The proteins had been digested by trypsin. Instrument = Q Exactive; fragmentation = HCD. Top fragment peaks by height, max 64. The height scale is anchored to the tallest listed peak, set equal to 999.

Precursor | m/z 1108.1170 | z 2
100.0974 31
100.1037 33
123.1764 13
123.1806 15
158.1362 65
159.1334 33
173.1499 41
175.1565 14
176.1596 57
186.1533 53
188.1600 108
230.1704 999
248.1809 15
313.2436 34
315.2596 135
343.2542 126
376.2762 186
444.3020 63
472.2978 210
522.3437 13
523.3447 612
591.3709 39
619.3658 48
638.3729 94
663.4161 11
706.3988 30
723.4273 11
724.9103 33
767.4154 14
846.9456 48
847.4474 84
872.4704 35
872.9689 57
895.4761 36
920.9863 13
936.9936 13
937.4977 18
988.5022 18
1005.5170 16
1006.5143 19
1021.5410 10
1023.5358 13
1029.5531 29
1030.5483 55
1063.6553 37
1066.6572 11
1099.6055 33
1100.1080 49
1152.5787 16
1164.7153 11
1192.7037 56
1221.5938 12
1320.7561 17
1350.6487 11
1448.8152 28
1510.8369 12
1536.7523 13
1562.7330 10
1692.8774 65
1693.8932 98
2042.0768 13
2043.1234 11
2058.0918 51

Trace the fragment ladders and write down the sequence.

Precursor neutral mass is 2214.219 Da (m/z 1108.1170, charge state 2+).

y ladder as read from the C-terminus, with water plus a proton (19.018) as the base:
y1 376.2762: +357.2584 = K(+229.16)
y2 523.3447: +147.0685 = F
y3 638.3729: +115.0282 = D
y4 767.4154: +129.0425 = E
y5 895.4761: +128.0607 = Q
y6 1023.5358: +128.0597 = Q
y7 1152.5787: +129.0429 = E
The whole peptide (MH+) lies 1062.65 above the last y ion, matching a gap, not read here

We read the b series from the N-terminus, starting from a proton (1.007):
b1 343.2542: +342.2469 = L/I with the terminal +229.16
b2 472.2978: +129.0436 = E
b3 619.3658: +147.0680 = F
b4 706.3988: +87.0330 = S
b5 1063.6553: +357.2565 = K(+229.16)
b6 1192.7037: +129.0484 = E
b7 1320.7561: +128.0524 = Q
b8 1448.8152: +128.0591 = Q
b10 1692.8774: +244.0622 = a gap that could be D + E
From the final b ion to the full peptide (MH+, water subtracted): 504.34 = a gap that could be F + K(+229.16)

The match is (+229.16)-IEFSK(+229.16)EQQEDFK(+229.16) (calculated mass 2214.214 Da). The mass differences alone cannot distinguish L from I.

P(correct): 0.99
Interpreted peaks:
intact tag: 230.1704
a1: 315.2596
b1: 343.2542
y1: 376.2762
a2: 444.3020
b2: 472.2978
y2: 523.3447
a3: 591.3709
b3: 619.3658
y3: 638.3729
b4: 706.3988
b8^2+: 724.9103
y4: 767.4154
b10^2+: 846.9456
b10^2+ isotope: 847.4474
y10^2+: 872.4704
y10^2+ isotope: 872.9689
y5: 895.4761
y11^2+: 936.9936
y11^2+ isotope: 937.4977
y6-H2O: 1005.5170
y6-NH3: 1006.5143
y6: 1023.5358
b5: 1063.6553
parent-NH3^2+: 1099.6055
parent-NH3^2+ isotope: 1100.1080
y7: 1152.5787
b6: 1192.7037
b7: 1320.7561
b8: 1448.8152
b10: 1692.8774
b10 isotope: 1693.8932